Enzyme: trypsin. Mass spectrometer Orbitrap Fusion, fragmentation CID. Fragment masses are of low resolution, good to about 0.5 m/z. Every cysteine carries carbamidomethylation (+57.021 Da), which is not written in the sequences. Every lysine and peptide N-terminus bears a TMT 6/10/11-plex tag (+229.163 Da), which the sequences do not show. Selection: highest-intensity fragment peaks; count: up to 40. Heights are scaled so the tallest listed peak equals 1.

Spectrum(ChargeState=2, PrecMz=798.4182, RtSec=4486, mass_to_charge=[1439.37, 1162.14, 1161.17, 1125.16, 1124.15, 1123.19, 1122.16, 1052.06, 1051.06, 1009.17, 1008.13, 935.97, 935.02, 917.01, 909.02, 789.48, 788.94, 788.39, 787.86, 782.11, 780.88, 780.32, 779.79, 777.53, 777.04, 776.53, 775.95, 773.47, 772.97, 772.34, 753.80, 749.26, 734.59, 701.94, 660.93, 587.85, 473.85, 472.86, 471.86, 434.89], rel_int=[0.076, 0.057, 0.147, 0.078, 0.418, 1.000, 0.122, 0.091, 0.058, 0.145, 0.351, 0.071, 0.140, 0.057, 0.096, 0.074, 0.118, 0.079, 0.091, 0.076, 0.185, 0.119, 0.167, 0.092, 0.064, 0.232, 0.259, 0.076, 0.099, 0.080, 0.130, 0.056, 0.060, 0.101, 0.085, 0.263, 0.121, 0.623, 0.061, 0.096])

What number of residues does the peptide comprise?
Number of residues: 12.

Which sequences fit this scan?
AGDDVTFPEFLR
P(correct): 90%
Lower-ranked matches: nothing close

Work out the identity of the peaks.
434.89 = y3, 472.86 = b3, 473.85 = b3 isotope, 587.85 = b4, 660.93 = y5, 788.94 = prec-H2O++, 909.02 = y7, 917.01 = b7-H2O, 935.02 = b7, 935.97 = b7 isotope, 1008.13 = y8, 1009.17 = y8 isotope, 1123.19 = y9, 1124.15 = y9 isotope, 1161.17 = b9, 1162.14 = b9 isotope

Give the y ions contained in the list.
y3, y5, y7, y8 and y9.

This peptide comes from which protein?
Carbohydrate sulfotransferase 14 (CHST14, Q8NCH0), residues 254 to 265.